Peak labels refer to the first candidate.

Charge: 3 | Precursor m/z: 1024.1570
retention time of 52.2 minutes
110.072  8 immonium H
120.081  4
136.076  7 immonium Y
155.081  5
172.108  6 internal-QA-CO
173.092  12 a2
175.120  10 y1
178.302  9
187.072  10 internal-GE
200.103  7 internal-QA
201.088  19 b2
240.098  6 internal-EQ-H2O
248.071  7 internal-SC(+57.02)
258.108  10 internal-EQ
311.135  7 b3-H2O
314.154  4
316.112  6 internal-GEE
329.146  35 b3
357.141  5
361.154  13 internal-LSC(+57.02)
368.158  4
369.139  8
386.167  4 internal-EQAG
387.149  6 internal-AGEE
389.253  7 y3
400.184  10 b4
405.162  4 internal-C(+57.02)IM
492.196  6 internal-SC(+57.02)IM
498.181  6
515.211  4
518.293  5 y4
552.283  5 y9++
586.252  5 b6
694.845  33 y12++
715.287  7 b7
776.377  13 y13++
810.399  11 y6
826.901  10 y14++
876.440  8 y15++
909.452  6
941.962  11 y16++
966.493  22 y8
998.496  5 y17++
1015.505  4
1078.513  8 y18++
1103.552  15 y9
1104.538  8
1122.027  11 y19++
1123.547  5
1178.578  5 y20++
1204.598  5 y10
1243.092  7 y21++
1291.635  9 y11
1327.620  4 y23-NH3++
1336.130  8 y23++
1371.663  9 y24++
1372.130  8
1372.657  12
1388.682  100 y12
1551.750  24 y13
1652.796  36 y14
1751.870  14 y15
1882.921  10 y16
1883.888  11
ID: AEQAGEELSC(+57.02)IMVTYPSTHGVYEETIR (90%)
Modifications: carbamidomethylation on C10 | Molecular formula: C131H204N34O47S2 | Theoretical neutral mass: 3069.4060 Da | Share of listed intensity explained: 85% | Bonds covered: 21 of 26 | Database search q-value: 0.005 | Precursor neutral mass: 3069.449 Da

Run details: The peptides come from proteins digested with trypsin. MS2 spectra: HCD, acquired on Orbitrap Fusion Lumos.